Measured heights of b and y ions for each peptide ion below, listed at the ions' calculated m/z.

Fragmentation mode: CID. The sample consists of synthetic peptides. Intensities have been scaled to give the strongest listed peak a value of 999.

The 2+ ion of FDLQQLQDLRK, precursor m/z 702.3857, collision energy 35
263.103	60	b2+
303.214	80	y2+
330.195	20	y5++
376.187	60	b3+
416.298	340	y3+
450.767	30	y7++
504.245	80	b4+
514.796	80	y8++
531.325	230	y4+
571.338	999	y9++
628.852	90	y10++
629.333	110	b10++
632.304	100	b5+
659.383	340	y5+
745.388	100	b6+
772.468	350	y6+
873.446	60	b7+
900.526	400	y7+
988.473	120	b8+
1028.585	120	y8+
1101.557	30	b9+
1141.669	30	y9+
1256.696	20	y10+
1257.659	90	b10+

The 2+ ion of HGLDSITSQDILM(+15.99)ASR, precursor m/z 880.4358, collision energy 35
308.172	62	b3+
333.188	62	y3+
423.199	437	b4+
470.230	62	b9++
480.223	125	y4+
510.231	125	b5+
527.744	62	b10++
593.308	375	y5+
623.315	375	b6+
706.392	687	y6+
724.362	312	b7+
783.396	125	y14++
793.380	62	b15++
811.394	187	b8+
811.906	187	y15++
821.419	312	y7+
939.453	125	b9+
949.477	187	y8+
1036.509	500	y9+
1054.480	562	b10+
1137.557	999	y10+
1167.564	375	b11+
1250.641	250	y11+
1280.648	187	b12+
1337.673	562	y12+
1427.683	125	b13+
1452.700	187	y13+
1565.784	187	y14+
1585.753	62	b15+
1622.805	125	y15+

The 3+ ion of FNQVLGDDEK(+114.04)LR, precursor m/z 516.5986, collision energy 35
175.119	70	y1+
262.119	220	b2+
265.674	30	y3++
288.203	210	y2+
330.195	60	y4++
387.709	210	y5++
390.177	140	b3+
445.222	190	y6++
473.733	669	y7++
489.246	190	b4+
530.341	999	y3+
579.809	420	y9++
602.330	140	b5+
630.796	20	b10++
643.839	809	y10++
659.351	130	b6+
700.860	240	y11++
774.410	120	y5+
889.405	50	b8+
946.459	110	y7+
1059.543	50	y8+

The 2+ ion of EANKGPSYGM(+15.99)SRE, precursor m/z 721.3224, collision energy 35
304.162	10	y2+
315.130	30	b3+
391.194	40	y3+
443.225	30	b4+
471.703	20	y8++
500.246	130	b5+
538.229	20	y4+
564.261	160	y10++
569.745	10	b11++
595.250	160	y5+
621.283	100	y11++
647.796	90	b12++
656.801	190	y12++
758.314	70	y6+
845.346	30	y7+
847.394	10	b8+
942.399	430	y8+
999.420	999	y9+
1127.515	40	y10+

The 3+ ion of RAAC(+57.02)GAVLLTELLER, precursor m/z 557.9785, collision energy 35
175.119	60	y1+
228.146	10	b2+
294.140	20	b6++
304.162	400	y2+
343.674	20	b7++
380.714	30	y6++
400.216	170	b8++
417.246	230	y3+
437.256	70	y7++
456.758	410	b9++
459.213	20	b4+
493.798	90	y8++
507.282	200	b10++
516.235	40	b5+
530.330	240	y4+
543.332	60	y9++
571.803	120	b11++
578.850	10	y10++
587.272	40	b6+
628.345	529	b12++
659.372	140	y5+
684.887	999	b13++
686.340	340	b7+
687.376	50	y12++
722.895	20	y13++
749.408	350	b14++
760.420	250	y6+
799.424	100	b8+
873.504	80	y7+
912.508	30	b9+
986.588	20	y8+

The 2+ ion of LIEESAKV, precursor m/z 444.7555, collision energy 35
227.175	320	b2+
246.181	20	y2+
317.218	20	y3+
356.218	30	b3+
386.216	110	b7++
404.250	50	y4+
485.261	30	b4+
533.293	90	y5+
572.293	10	b5+
643.330	60	b6+
662.336	999	y6+
771.425	140	b7+
775.420	30	y7+